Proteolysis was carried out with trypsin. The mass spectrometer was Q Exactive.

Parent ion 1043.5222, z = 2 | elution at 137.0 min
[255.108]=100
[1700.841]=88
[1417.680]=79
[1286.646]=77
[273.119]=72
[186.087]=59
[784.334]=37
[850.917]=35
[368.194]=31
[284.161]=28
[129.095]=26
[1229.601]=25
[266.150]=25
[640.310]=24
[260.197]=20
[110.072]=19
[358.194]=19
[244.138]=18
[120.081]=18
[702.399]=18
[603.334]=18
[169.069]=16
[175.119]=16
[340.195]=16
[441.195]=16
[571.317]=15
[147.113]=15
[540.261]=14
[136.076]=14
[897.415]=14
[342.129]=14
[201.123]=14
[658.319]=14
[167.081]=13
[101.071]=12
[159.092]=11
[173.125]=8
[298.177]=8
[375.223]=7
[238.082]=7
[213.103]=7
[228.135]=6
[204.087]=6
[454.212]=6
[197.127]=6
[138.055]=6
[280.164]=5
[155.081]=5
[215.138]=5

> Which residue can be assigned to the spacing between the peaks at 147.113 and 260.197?
The spacing comes out at 113.084. That corresponds to leucine or isoleucine (L/I), residue mass 113.084.

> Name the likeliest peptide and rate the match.
GQSLPSVMGSVPEDVVEDIK
Confidence: secure, 99%

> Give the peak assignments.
[(101.071, "Q immonium"), (147.113, "y1"), (186.087, "b2"), (197.127, "int VP"), (201.123, "int SL"), (255.108, "b3-H2O"), (260.197, "y2"), (266.150, "int PSV-H2O"), (273.119, "b3"), (280.164, "int SLP-H2O"), (284.161, "int PSV"), (298.177, "int SLP"), (342.129, "int PED"), (358.194, "y3-NH3"), (368.194, "b4-H2O"), (375.223, "y3"), (441.195, "int VPED"), (540.261, "int PEDVV"), (603.334, "y5"), (702.399, "y6"), (850.917, "y16++"), (1286.646, "y12"), (1417.680, "y13"), (1700.841, "y16")]

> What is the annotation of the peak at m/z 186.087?
Peak at m/z 186.087, assigned b2: the first 2 residues (GQ), charge 1+.

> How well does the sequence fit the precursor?
Compared with the calculated m/z (1043.5223), the error amounts to -0.1 ppm.